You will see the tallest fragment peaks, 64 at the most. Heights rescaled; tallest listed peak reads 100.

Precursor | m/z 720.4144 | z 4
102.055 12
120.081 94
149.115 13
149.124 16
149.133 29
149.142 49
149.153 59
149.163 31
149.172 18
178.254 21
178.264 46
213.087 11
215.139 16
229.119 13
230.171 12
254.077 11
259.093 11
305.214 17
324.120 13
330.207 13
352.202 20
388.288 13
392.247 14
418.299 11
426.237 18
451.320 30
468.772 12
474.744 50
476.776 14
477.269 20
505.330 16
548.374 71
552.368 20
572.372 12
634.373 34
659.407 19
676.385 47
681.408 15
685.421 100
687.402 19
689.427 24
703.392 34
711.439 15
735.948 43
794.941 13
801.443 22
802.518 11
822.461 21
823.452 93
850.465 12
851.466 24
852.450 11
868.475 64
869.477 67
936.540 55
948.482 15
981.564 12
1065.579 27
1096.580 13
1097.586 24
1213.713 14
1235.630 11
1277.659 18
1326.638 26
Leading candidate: [TMTpro]-IEEFLEETLTPEK[TMTpro]YPK[TMTpro] (very high)
PTMs: a TMTpro tag on the N-terminus, a TMTpro tag on K13 and a TMTpro tag on K16; Mass error: +3.0 ppm; Explained intensity: 38%; Bonds covered: 11 of 15; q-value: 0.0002; Protein match: Chloride intracellular channel protein 5 (Clic5, Q8BXK9); Residues: 88-103; Precursor neutral mass: 2877.628 Da; Stretches of unproven order: E7-L9, P11-E12
Marked peaks: 102.06 is Imm-E, 120.08 is Imm-F, 305.21 is tag ion, 418.30 is b1, 451.32 is y1, 548.37 is y2, 572.37 is y4(2+), 659.41 is int. PEK[TMTpro], 676.39 is b3, 685.42 is y6(2+), 711.44 is y3, 735.95 is y7(2+), 823.45 is b4, 936.54 is b5, 1065.58 is b6, 1277.66 is b8-H2O
Probable second peptide in the scan: [TMTpro]-DGPLNM[Oxidation]ILDDGGDLTNLIHTK[TMTpro] (4+, m/z 719.89): 552.37 is y2, 687.40 is b4, 689.43 is y3, 801.44 is b5, 948.48 is b6

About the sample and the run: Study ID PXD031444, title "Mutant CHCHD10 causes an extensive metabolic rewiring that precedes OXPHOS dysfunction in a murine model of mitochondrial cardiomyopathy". Taxonomy: Mus musculus. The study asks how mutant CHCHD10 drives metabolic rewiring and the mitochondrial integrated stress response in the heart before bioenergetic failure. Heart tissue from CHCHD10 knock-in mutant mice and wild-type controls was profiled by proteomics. Conditions of this sample: material: heart. Protease for the digest: trypsin. The fragmentation method was HCD, and the measurements were made on Orbitrap Fusion Lumos.